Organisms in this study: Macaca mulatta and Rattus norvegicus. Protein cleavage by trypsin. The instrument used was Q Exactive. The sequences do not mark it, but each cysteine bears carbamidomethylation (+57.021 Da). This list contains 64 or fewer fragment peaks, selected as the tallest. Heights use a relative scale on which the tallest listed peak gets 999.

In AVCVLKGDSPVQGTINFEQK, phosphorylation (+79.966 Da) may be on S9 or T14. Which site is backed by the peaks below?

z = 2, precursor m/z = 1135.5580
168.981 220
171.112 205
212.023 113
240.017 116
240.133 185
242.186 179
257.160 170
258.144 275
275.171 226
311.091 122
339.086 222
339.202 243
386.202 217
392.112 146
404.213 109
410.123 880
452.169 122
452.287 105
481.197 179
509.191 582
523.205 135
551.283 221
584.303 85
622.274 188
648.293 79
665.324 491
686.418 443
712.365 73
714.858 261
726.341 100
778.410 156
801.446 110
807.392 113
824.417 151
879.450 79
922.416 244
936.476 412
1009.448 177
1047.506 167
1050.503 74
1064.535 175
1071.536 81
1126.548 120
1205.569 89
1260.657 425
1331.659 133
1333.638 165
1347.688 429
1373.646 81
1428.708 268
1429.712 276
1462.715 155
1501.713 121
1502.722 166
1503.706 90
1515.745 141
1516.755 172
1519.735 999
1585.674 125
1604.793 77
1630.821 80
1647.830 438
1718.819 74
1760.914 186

So it is S9: AVCVLKGDS(ph)PVQGTINFEQK. Localization to S9 is in line with y8 at 936.476, y9 at 1064.535 and y11 at 1260.657; localization to T14 is not.

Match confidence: 90%
Peak assignments: 275.17 [y2], 404.21 [y3], 551.28 [y4], 665.32 [y5], 778.41 [y6], 879.45 [y7], 936.48 [y8], 1064.54 [y9], 1260.66 [y11], 1050.50 [y18(2+)], 171.11 [b2], 257.16 [y2-18], 258.14 [y2-17], 386.20 [y3-18], 648.29 [y5-17], 1047.51 [y9-17], 1501.71 [y14-98], 1126.55 [precursor-18(2+)], 1502.72 [y14-98 M+1]
Likely co-fragmented peptide: SSPGLYTSPGQDSLQPTAVSPPYGGDISPVSPSR (3+, m/z 1134.56): 1071.54 [y11], 1331.66 [y13], 1428.71 [y14], 1515.75 [y15]